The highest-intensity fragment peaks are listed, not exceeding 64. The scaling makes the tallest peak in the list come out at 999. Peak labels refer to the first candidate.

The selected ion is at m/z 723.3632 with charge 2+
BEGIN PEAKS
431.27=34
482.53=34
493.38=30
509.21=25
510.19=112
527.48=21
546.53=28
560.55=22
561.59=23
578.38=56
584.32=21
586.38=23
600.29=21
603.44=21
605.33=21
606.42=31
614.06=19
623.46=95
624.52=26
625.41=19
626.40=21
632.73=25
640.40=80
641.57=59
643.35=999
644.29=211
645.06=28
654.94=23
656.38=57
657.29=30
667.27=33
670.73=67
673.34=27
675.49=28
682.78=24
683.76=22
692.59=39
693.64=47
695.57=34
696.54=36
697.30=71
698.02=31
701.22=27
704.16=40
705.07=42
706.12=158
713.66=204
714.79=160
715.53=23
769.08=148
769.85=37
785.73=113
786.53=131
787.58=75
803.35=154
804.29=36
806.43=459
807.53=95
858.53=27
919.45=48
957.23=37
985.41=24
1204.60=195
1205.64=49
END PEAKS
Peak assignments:
431.27,y4
643.35,y6 +PD
806.43,y7 +Y
919.45,y8 +L
1204.60,y11 +GNN
640.40,b6
803.35,b7 +Y
626.40,y6-NH3
509.21,b5-H2O
510.19,b5-NH3
623.46,b6-NH3
786.53,b7-NH3
624.52,b6-NH3 13C
644.29,y6 13C
787.58,b7-NH3 13C
804.29,b7 13C
807.53,y7 13C
1205.64,y11 13C
Leading candidate: IQGNNLYPDNAAR - 99%
Modifications: none | Precursor mass error: +4.1 ppm | Intensity explained: 57% | Bond coverage: 5 of 12 | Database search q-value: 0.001 | Observed mass: 1444.712 Da

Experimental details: Biological source: Serendipita vermifera MAFF 305830. Recorded for this sample: method: 2D LC-MS/MS, LTQ Orbitrap. Cleaved with trypsin. Fragment m/z values are accurate only to about 0.5.